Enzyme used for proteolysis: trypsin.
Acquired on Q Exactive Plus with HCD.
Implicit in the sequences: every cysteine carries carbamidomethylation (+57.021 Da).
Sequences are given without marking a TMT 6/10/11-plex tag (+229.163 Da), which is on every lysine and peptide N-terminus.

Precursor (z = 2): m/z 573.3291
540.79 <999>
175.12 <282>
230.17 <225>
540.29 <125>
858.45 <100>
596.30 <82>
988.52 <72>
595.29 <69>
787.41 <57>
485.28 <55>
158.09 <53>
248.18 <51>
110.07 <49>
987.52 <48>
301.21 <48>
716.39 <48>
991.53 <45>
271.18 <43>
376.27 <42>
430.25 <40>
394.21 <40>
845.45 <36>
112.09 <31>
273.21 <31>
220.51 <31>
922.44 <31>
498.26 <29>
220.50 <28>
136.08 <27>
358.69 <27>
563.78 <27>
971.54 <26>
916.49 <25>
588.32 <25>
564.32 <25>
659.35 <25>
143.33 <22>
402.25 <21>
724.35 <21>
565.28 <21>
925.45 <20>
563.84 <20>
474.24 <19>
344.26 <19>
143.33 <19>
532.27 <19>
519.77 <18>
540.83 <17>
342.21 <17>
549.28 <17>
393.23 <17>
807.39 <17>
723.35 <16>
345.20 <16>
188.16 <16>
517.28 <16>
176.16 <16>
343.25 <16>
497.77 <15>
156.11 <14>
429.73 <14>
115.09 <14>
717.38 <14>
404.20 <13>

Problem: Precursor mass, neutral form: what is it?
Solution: 1144.644 Da; that is (m/z − 1.00728) times 2.

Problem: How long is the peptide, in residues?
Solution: The peptide is 10 residues long.

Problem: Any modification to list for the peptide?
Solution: No reportable modification.

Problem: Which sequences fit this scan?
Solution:
1. AESAAGAALR (almost certain, 99%)

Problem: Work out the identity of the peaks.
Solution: y(1) = 175.12, cleaved tag = 230.17, b(8) = 858.45, b(7) = 787.41, y(1)-NH3 = 158.09, b(1) = 301.21, y(2)-NH3 = 271.18, b(2) = 430.25, y(9) = 845.45, imm R-NH3 = 112.09, a(1) = 273.21, b(9) = 971.54, b(4) = 588.32, precursor-H2O 2+ = 564.32, b(5) = 659.35, a(2) = 402.25, y(3)-NH3 = 342.21, b(3) = 517.28

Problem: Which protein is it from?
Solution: Malonyl CoA-acyl carrier protein transacylase (E8L03_00730, A0ABX6NAB1), residues 39 to 48.